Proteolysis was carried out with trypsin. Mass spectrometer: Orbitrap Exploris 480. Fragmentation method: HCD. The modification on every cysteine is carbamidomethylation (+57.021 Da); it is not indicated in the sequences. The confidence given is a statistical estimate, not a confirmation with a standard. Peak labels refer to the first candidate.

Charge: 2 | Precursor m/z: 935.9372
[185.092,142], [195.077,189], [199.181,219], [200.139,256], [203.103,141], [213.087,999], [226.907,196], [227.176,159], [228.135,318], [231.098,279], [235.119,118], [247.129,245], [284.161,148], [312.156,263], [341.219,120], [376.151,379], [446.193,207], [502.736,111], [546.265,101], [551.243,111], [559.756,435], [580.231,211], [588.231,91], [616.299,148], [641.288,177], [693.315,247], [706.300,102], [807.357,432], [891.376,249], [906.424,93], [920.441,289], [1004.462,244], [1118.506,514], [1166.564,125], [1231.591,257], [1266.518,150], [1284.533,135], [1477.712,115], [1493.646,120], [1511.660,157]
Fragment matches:
- y2, 247.129
- y10, 1166.564
- y13, 1477.712
- b2, 231.098
- b11, 1284.533
- b13, 1511.660
- b2-H2O, 213.087
- b3-H2O, 376.151
- b5-H2O, 588.231
- b11-H2O, 1266.518
- b13-H2O, 1493.646
- a2, 203.103
- internal PDV, 312.156
- internal INI, 341.219
- internal PDVPH, 546.265
- internal PHCAN, 580.231
- internal PHCANI, 693.315
- internal PDVPHC, 706.300
Assignment: ETYPDVPHCANINILD, probability 45% or ETYPDVPHCANINLLD, probability 45%
The I/L forms fit the peaks equally well.